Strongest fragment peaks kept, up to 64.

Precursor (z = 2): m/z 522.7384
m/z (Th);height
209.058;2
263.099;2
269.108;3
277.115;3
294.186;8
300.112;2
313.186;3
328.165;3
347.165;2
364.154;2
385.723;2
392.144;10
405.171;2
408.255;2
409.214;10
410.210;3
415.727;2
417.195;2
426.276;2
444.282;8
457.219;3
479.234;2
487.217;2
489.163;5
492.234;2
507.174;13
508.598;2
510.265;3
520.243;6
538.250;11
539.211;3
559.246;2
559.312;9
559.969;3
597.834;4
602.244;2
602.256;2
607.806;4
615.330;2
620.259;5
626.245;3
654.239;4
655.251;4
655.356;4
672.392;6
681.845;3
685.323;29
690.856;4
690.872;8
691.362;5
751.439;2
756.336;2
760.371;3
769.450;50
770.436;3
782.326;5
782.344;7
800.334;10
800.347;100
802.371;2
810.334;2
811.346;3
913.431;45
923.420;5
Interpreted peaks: y(6)+ = 800.347, y(7)+ = 913.431, y(5)+ = 685.323, int(DFED) = 507.174, y(4)+ = 538.250, int(DFE) = 392.144, y(3)+ = 409.214, y(2)+ = 294.186, y(6)-H2O+ = 782.344, y(4)-H2O+ = 520.243, y(7)++ = 457.219, int(FEDF) = 539.211
Likeliest peptide: MIDFEDFK (high, 99%)
Modified residues: none
Elemental formula: C48H69N9O15S
Calculated monoisotopic mass: 1043.4634 Da
Precursor error: -1.1 ppm
Intensity explained: 52%
Bond coverage: 6 of 7
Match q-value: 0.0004
Probably mixed in: YIPIDPSKL [z=2] - y(4)+ = 444.282, y(5)+ = 559.312, y(6)+ = 672.392, y(7)+ = 769.450

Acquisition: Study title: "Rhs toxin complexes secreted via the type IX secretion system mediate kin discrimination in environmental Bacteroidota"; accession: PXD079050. The sample was prepared from Chryseobacterium nematophagum. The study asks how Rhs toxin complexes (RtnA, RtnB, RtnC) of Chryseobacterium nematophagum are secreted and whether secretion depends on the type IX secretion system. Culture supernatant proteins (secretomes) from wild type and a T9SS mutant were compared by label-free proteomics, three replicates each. Conditions of this sample: material: culture supernatant (secreted proteins); time: overnight culture; extract: TCA precipitation. Proteins were subjected to digestion with trypsin. MS instrument: timsTOF HT.